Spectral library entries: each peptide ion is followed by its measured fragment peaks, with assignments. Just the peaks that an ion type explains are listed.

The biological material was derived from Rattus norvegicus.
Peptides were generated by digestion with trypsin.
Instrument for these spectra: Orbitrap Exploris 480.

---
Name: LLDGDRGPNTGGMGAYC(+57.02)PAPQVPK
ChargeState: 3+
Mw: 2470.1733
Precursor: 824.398
mass: [129.102,133.043,136.076,147.113,199.180,227.175,244.165,325.187,329.128,343.233,394.208,493.277,568.345,639.381,736.435,896.464,938.467,1059.534,1153.561,1256.605,1284.598,1341.613,1384.659,1412.658,1575.709]
y: [70,22,69,33,51,19,62,47,15,11,17,40,67,10,100,10,11,24,28,10,17,20,13,34,10]
ann: ["y1-H2O+","immonium C(cam)","immonium Y","y1+","a2+","b2+","y2+","internal PQV","internal C(+57.02)PA","y3+","internal PAPQ","internal PAPQV","y5+","y6+","y7+","y8+","b9+","y9+","b12+","a13+","b13+","b14+","a15+","b15+","b16+"]
Confidence: 99%

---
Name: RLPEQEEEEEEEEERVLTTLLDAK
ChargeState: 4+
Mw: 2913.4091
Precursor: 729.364
mass: [129.102,147.113,175.119,218.150,270.193,314.207,333.177,496.288,624.347,753.390,761.440,882.430,1011.474,1387.784,1516.824,1645.858,1774.910,1903.961,2032.999]
y: [100,51,52,47,48,29,24,50,47,56,27,45,25,17,34,39,33,35,30]
ann: ["y1-H2O+","y1+","b3-H2O++","y2+","b2+","internal VLT","y3+","b4+","b5+","b6+","y7+","b7+","b8+","y12+","y13+","y14+","y15+","y16+","y17+"]
Confidence: 90%

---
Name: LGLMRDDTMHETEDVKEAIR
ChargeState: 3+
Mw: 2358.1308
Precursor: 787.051
mass: [143.117,171.113,175.119,239.114,267.109,284.197,288.203,359.240,488.283,616.378,715.446,781.047,801.393,830.473,902.439,959.515,1005.485,1033.480,1060.562,1084.512,1142.544,1170.538,1189.605,1271.585,1299.581,1326.664,1400.628,1529.671,1558.755,1644.699,1673.775,1743.767,2246.051]
y: [3,4,33,4,14,4,4,17,17,30,39,37,27,40,22,37,27,100,98,3,41,59,69,13,58,39,15,12,7,37,3,4,4]
ann: ["a2+","b2+","y1+","internal HE-CO","internal HE","b3+","y2+","y3+","y4+","y5+","y6+","precursor-H2O+++","b7+","y7+","b8+","y8+","a9+","b9+","y9+","b19-NH3++","a10+","b10+","y10+","a11+","b11+","y11+","b12+","b13+","y13+","b14+","y14+","b15+","y19+"]
Confidence: 99%

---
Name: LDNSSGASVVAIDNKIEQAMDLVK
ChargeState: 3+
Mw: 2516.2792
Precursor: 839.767
mass: [129.102,147.113,201.123,216.099,229.119,246.181,343.161,357.213,359.265,474.294,676.369,702.364,804.430,933.468,1288.702,1403.722,1516.797,1587.842,1686.903,1785.985,1873.013,2001.074,2088.098,2175.130]
y: [100,51,43,11,48,20,23,11,15,13,13,11,13,33,28,43,21,29,16,12,14,26,24,14]
ann: ["y1-H2O+","y1+","a2+","internal SGA","b2+","y2+","b3+","internal ASVV","y3+","y4+","y6+","y12++","y7+","y8+","y11+","y12+","y13+","y14+","y15+","y16+","y17+","y19+","y20+","y21+"]
Confidence: 99%

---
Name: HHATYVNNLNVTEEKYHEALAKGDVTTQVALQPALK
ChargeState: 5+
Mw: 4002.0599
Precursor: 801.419
mass: [129.102,136.076,147.113,157.134,185.128,186.124,200.139,201.123,214.119,228.134,229.093,230.113,260.197,275.125,282.182,328.150,346.162,428.287,447.209,469.217,539.317,556.346,610.272,669.429,681.347,709.342,740.466,823.384,839.535,937.425,967.595,1050.511,1068.644,1164.553,1169.698,1263.621,1440.806,2740.456,2839.528,2840.520,2953.559]
y: [37,21,17,8,8,15,14,12,13,14,16,9,13,53,10,7,7,100,14,71,18,18,36,42,7,49,98,63,56,42,19,37,12,18,13,9,10,18,7,14,19]
ann: ["y1-H2O+","immonium Y","y1+","internal AL-CO","internal AL","internal KG","internal AK","internal VT","internal VN","internal NL","internal NN","internal TQ","y2+","b2+","internal PAL","b3-H2O+","b3+","y4+","b4+","b8++","y5-NH3+","y5+","b5+","y6+","a6+","b6+","y7+","b7+","y8+","b8+","y9+","b9+","y10+","b10+","y11+","b11+","y14+","y25+","y26+","y26+ iso1","y27+"]
Confidence: 99%